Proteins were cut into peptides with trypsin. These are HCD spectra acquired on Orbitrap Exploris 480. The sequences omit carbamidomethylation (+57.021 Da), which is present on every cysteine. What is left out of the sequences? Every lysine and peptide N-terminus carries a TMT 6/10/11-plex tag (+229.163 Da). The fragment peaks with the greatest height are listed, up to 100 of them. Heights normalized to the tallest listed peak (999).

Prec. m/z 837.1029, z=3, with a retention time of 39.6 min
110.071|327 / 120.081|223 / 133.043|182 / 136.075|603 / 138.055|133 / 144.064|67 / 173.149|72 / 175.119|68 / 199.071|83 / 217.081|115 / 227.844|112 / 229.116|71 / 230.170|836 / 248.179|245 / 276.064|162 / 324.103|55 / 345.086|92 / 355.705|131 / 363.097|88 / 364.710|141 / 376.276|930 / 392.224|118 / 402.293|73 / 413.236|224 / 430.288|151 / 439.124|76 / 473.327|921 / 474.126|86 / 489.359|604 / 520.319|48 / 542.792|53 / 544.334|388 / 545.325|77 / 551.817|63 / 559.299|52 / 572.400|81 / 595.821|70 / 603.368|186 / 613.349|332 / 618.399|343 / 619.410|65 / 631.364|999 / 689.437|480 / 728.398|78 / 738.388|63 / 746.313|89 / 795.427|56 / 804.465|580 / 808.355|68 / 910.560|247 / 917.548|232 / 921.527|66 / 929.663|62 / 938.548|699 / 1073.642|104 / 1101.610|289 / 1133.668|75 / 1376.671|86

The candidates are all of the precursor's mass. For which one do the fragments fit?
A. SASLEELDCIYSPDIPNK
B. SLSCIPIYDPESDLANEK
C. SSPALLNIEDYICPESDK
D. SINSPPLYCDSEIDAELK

Candidate D. Totals of matched b and y ions: 1 for A, 2 for B, 1 for C and 12 for D.

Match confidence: 99%
Marked peaks: 133.043 -> immonium C(cam), 136.075 -> immonium Y, 199.071 -> SE-H2O internal, 217.081 -> SE internal, 229.116 -> ID internal, 230.170 -> tag ion, 276.064 -> CD internal, 324.103 -> YC internal, 345.086 -> CDS-H2O internal, 363.097 -> CDS internal, 376.276 -> y1, 402.293 -> a2, 430.288 -> b2, 489.359 -> y2, 544.334 -> b3, 603.368 -> a4, 613.349 -> b4-H2O, 618.399 -> y3, 631.364 -> b4, 689.437 -> y4, 746.313 -> PPLYCD internal, 804.465 -> y5, 910.560 -> a7, 917.548 -> y6, 921.527 -> b7-NH3, 938.548 -> b7, 1101.610 -> b8, 1376.671 -> b10